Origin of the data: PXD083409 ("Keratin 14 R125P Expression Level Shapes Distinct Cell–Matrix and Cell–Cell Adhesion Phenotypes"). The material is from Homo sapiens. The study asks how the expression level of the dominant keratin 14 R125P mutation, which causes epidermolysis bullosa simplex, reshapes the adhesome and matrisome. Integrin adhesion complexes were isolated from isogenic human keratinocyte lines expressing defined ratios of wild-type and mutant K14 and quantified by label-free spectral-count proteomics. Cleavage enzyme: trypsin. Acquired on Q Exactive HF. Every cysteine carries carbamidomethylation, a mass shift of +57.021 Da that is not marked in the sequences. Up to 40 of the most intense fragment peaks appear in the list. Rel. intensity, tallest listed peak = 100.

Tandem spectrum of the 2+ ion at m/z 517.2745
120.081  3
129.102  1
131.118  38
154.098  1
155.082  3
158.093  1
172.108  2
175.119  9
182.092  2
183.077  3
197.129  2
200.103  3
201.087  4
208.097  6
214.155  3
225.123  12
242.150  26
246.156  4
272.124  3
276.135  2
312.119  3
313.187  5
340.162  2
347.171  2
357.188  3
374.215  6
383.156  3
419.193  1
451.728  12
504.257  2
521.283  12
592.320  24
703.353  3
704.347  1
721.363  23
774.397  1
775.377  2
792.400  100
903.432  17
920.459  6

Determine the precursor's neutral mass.
1032.534 Da. Working: subtract the proton mass 1.00728 from the m/z, then multiply by 2.

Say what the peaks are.
120.081 F immonium | 158.093 y1-NH3 | 172.108 int(QA-CO) | 175.119 y1 | 183.077 int(AE-H2O) | 200.103 int(QA) | 201.087 int(AE) | 214.155 a2 | 225.123 b2-NH3 | 242.150 b2 | 246.156 y2 | 272.124 int(AEA) | 276.135 int(FQ) | 313.187 b3 | 347.171 int(AFQ) | 357.188 y3-NH3 | 374.215 y3 | 419.193 int(AEAF) | 451.728 y8-H2O++ | 504.257 y4-NH3 | 521.283 y4 | 592.320 y5 | 703.353 y6-H2O | 721.363 y6 | 774.397 y7-H2O | 775.377 y7-NH3 | 792.400 y7 | 903.432 y8-NH3 | 920.459 y8

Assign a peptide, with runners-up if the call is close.
LQAEAFQAR, probability 0.99

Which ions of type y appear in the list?
y1, y2, y3, y4, y5, y6, y7 and y8.